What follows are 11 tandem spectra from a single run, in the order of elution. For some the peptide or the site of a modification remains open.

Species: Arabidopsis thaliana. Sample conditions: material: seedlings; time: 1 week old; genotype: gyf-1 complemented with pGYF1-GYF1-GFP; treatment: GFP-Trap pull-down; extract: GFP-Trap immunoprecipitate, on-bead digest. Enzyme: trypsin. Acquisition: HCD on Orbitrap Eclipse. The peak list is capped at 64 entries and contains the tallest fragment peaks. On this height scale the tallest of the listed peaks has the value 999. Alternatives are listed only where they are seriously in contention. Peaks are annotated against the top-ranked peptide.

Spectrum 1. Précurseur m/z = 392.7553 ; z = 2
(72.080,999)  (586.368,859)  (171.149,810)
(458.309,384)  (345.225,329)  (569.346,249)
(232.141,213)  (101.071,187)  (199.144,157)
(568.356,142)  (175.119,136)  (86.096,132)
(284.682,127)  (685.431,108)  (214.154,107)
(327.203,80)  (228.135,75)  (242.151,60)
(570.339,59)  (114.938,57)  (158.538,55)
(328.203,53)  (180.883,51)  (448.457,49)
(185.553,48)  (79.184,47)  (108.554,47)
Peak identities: [(72.080, "imm(V)"), (586.368, "y5+"), (171.149, "a2+"), (458.309, "y4+"), (345.225, "y3+"), (569.346, "y5-NH3+"), (232.141, "y2+"), (101.071, "imm(Q)"), (199.144, "b2+"), (175.119, "y1+"), (86.096, "imm(L/I)"), (685.431, "y6+"), (214.154, "internal QI-CO"), (327.203, "b3+"), (228.135, "internal VQ"), (242.151, "internal QI")]
Peptide call: VVQILGR
Est. probability: 99%

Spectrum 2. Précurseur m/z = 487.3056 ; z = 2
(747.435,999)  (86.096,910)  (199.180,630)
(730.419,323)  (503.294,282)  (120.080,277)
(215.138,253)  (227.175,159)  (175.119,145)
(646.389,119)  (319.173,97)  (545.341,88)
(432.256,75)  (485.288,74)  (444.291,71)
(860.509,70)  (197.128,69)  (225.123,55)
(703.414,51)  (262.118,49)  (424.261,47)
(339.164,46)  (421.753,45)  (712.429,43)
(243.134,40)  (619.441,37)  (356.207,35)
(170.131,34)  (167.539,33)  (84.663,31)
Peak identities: [(747.435, "y7+"), (86.096, "imm(L/I)"), (199.180, "a2+"), (215.138, "internal IT"), (227.175, "b2+"), (175.119, "y1+"), (646.389, "y6+"), (545.341, "y5+"), (444.291, "y4+"), (860.509, "y8+"), (197.128, "internal IT-H2O"), (421.753, "y8-H2O++")]
Peptide call: IITTTGVLR
Est. probability: 99%

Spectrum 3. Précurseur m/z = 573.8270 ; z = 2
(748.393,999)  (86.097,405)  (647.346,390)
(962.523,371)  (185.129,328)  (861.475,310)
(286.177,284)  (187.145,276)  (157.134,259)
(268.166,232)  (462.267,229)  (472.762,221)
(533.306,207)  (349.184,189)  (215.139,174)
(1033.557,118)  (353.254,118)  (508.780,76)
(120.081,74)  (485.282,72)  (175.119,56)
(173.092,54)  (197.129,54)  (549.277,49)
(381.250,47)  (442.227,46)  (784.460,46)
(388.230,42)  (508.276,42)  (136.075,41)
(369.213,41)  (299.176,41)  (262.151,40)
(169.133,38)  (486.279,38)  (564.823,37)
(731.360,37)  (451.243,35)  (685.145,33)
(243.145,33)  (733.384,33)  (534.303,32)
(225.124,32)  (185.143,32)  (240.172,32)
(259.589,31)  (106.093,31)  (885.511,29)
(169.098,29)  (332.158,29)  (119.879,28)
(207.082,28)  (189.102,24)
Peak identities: [(748.393, "y7+"), (86.097, "imm(L/I)"), (647.346, "y6+"), (962.523, "y9+"), (185.129, "b2+"), (861.475, "y8+"), (286.177, "b3+"), (187.145, "internal TL-CO"), (157.134, "a2+"), (268.166, "b3-H2O+"), (462.267, "y4+"), (472.762, "y9-H2O++"), (533.306, "y5+"), (349.184, "y3+"), (215.139, "internal TL"), (1033.557, "y10+"), (508.780, "y10-NH3++"), (175.119, "y1+"), (173.092, "internal AT"), (197.129, "internal TL-H2O"), (381.250, "b4-H2O+"), (508.276, "y10-H2O++"), (262.151, "y2+"), (564.823, "precursor-H2O++"), (731.360, "y7-NH3+"), (885.511, "b9+"), (332.158, "y3-NH3+")]
Peptide call: LATLTNAISSR
Est. probability: 99%

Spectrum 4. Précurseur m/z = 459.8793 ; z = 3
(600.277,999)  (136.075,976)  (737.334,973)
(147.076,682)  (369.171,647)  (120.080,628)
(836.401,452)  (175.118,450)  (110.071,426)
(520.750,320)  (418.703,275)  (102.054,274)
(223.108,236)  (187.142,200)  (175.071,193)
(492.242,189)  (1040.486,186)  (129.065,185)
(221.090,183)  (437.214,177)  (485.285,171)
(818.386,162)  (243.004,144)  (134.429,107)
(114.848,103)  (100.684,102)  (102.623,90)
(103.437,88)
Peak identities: [(600.277, "y4+"), (136.075, "imm(Y)"), (737.334, "y5+"), (147.076, "a2+"), (369.171, "y5++"), (120.080, "imm(F)"), (836.401, "y6+"), (175.118, "y1+"), (110.071, "imm(H)"), (520.750, "y8++"), (418.703, "y6++"), (175.071, "b2+"), (492.242, "y7++"), (1040.486, "y8+"), (221.090, "internal YG"), (437.214, "y3+"), (818.386, "y6-H2O+")]
Peptide call: SSYGFVHYFDR
Est. probability: 99%

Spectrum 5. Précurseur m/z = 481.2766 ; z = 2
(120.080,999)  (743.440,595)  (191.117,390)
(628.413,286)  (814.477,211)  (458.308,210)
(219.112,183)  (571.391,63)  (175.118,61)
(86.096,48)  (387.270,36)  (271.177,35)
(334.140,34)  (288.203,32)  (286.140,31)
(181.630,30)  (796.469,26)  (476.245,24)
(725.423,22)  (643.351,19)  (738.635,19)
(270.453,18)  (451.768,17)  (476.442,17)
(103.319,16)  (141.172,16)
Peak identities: [(120.080, "imm(F)"), (743.440, "y7+"), (191.117, "a2+"), (628.413, "y6+"), (814.477, "y8+"), (458.308, "y4+"), (219.112, "b2+"), (571.391, "y5+"), (175.118, "y1+"), (86.096, "imm(L/I)"), (387.270, "y3+"), (271.177, "y2-NH3+"), (334.140, "b3+"), (288.203, "y2+"), (286.140, "internal DGL"), (796.469, "y8-H2O+"), (725.423, "y7-H2O+")]
Peptide call: FADGLAVLR
Est. probability: 99%

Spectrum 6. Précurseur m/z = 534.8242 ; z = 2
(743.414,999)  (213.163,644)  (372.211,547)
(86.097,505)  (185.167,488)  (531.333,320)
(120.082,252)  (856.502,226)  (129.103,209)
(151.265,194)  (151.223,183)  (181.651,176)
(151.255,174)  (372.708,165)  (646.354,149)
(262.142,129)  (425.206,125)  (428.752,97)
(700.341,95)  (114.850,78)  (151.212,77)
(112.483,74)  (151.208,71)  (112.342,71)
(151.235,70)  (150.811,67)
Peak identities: [(743.414, "y7+"), (213.163, "b2+"), (372.211, "y7++"), (86.097, "imm(L/I)"), (185.167, "a2+"), (531.333, "y5+"), (856.502, "y8+"), (646.354, "y6+"), (428.752, "y8++")]
Peptide call: LVLPDGSVLR
Est. probability: 90%

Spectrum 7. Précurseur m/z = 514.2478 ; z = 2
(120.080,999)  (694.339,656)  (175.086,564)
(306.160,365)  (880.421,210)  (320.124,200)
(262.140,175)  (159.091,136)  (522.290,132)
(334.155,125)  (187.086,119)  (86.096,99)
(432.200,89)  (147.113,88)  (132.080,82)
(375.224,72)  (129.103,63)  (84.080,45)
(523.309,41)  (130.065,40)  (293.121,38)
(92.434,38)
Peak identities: [(120.080, "imm(F)"), (694.339, "y6+"), (306.160, "a2+"), (880.421, "y7+"), (320.124, "internal GDF"), (262.140, "y2+"), (159.091, "imm(W)"), (522.290, "y4+"), (334.155, "b2+"), (86.096, "imm(L/I)"), (432.200, "y7-NH3++"), (147.113, "y1+"), (375.224, "y3+"), (129.103, "y1-H2O+"), (84.080, "imm(K-NH3)")]
Peptide call: FWGDFIDK
Est. probability: 75%
Other candidates: FWADFVDK, 20%
Another sequence also explains some of the peaks.

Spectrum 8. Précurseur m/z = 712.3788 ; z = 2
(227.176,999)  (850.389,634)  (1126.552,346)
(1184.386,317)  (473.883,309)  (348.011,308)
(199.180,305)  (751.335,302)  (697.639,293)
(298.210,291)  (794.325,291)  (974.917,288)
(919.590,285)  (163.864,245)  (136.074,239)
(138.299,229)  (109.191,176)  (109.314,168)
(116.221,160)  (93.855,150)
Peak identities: [(227.176, "b2+"), (850.389, "y7+"), (1126.552, "y9+"), (199.180, "a2+"), (751.335, "y6+"), (298.210, "b3+"), (136.074, "imm(Y)")]
Peptide call: LLAYLVETEMNK
Est. probability: 90%

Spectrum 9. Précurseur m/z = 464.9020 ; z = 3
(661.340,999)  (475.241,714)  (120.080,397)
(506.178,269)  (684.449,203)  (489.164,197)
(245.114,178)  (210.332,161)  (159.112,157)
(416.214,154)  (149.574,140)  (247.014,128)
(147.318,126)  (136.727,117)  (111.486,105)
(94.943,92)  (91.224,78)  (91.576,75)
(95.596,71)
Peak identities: [(661.340, "y5+"), (475.241, "y3+"), (120.080, "imm(F)"), (506.178, "b4+"), (489.164, "b4-NH3+")]
Peptide call: FNEDIISVWNR
Est. probability: 90%

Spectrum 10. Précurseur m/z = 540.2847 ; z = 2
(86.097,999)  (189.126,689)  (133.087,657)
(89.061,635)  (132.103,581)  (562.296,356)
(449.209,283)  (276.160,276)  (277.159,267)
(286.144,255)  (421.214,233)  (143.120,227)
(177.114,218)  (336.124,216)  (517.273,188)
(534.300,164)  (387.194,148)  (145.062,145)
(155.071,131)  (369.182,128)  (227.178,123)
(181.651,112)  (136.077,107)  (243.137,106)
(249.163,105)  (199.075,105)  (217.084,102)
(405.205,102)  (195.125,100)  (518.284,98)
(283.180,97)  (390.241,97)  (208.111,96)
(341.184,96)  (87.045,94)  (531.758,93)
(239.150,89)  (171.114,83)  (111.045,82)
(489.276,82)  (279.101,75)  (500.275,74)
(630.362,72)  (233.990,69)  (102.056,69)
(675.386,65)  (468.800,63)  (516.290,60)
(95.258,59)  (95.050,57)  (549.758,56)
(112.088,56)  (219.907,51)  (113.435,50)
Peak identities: [(86.097, "imm(L/I)"), (189.126, "y2+"), (132.103, "y1+"), (562.296, "b5+"), (449.209, "b4+"), (276.160, "y3+"), (277.159, "internal YL"), (286.144, "b3+"), (421.214, "a4+"), (143.120, "a2+"), (336.124, "internal GDY"), (534.300, "a5+"), (387.194, "y4-H2O+"), (145.062, "internal SG"), (227.178, "internal LI"), (136.077, "imm(Y)"), (243.137, "internal IE"), (249.163, "internal YL-CO"), (199.075, "internal ES-H2O"), (217.084, "internal ES"), (405.205, "y4+"), (518.284, "y5+"), (390.241, "internal YLI"), (171.114, "b2+"), (279.101, "internal DY"), (500.275, "y5-H2O+"), (102.056, "imm(E)"), (675.386, "b6+")]
Peptide call: LGDYLIESGL
Est. probability: 99%

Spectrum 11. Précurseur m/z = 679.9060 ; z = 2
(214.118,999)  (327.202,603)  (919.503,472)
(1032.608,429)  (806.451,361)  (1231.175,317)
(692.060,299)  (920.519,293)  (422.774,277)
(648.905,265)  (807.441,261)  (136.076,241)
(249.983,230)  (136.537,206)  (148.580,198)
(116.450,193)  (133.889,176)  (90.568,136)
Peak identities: [(214.118, "b2+"), (327.202, "b3+"), (1032.608, "y10+"), (806.451, "y8+")]
Peptide call: VNLIIGDGVAFLK
Est. probability: 90%